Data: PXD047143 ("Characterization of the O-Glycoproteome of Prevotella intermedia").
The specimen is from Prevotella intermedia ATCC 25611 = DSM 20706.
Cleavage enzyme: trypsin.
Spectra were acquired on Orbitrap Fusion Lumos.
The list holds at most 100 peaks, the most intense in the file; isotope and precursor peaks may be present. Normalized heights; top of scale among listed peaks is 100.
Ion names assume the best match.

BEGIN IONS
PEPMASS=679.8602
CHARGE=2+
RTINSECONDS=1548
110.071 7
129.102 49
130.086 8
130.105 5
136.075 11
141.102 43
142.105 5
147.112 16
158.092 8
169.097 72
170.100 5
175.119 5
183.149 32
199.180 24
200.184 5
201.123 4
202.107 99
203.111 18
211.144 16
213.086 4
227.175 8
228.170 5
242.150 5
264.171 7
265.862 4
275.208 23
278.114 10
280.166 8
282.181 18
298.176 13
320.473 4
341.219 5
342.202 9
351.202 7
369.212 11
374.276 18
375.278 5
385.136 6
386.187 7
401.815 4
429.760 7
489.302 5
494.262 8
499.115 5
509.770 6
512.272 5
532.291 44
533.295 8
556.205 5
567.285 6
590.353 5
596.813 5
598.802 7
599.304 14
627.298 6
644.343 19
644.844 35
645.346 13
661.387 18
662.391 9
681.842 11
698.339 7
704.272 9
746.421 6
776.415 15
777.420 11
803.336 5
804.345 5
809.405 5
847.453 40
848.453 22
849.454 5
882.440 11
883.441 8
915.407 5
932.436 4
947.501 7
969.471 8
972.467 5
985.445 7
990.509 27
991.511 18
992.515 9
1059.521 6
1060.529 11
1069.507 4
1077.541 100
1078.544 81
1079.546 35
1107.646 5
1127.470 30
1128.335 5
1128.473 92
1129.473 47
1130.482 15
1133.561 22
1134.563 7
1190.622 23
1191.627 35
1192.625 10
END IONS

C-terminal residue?
Lysine, K.

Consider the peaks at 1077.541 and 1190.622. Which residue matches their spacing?
The distance between the peaks is 113.081, which fits the residue mass of leucine or isoleucine (L/I), 113.084.

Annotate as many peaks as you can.
* 147.112 = y(1) +K
* 275.208 = y(2) +K
* 374.276 = y(3) +V
* 489.302 = y(4) +D
* 590.353 = y(5) +T
* 661.387 = y(6) +A
* 776.415 = y(7) +D
* 847.453 = y(8) +A
* 990.509 = y(9) +E[Methyl]
* 1077.541 = y(10) +S
* 1190.622 = y(11) +I
* 644.343 = y(12)++ +P
* 169.097 = b(2) +AP
* 282.181 = b(3) +I
* 369.212 = b(4) +S
* 512.272 = b(5) +E[Methyl]
* 698.339 = b(7) +AD
* 985.445 = b(10) +ATD
* 129.102 = y(1)-H2O
* 130.086 = y(1)-NH3
* 1059.521 = y(10)-H2O
* 264.171 = b(3)-H2O
* 351.202 = b(4)-H2O
* 494.262 = b(5)-H2O
* 141.102 = a(2)
* 341.219 = a(4)
* 280.166 = int PIS-H2O
* 298.176 = int PIS
* 627.298 = int PISE[Methyl]AD
* 130.105 = y(1)-H2O isotope
* 142.105 = a(2) isotope
* 170.100 = b(2) isotope
* 375.278 = y(3) isotope
* 662.391 = y(6) isotope
* 777.420 = y(7) isotope
* 848.453 = y(8) isotope
* 849.454 = y(8) 2nd isotope
* 991.511 = y(9) isotope
* 992.515 = y(9) 2nd isotope
* 1078.544 = y(10) isotope
* 1079.546 = y(10) 2nd isotope

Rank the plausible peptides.
APISE[Methyl]ADATDVKK, probability 0.90

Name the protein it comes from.
RagB/SusD family nutrient uptake outer membrane protein (CTI18_03940, A0A2G8IAS7), residues 274 to 286 (other genes whose proteins hold it: 3).

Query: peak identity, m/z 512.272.
The ion b(5) accounts for m/z 512.272: the first 5 residues (APISE), charge 1+.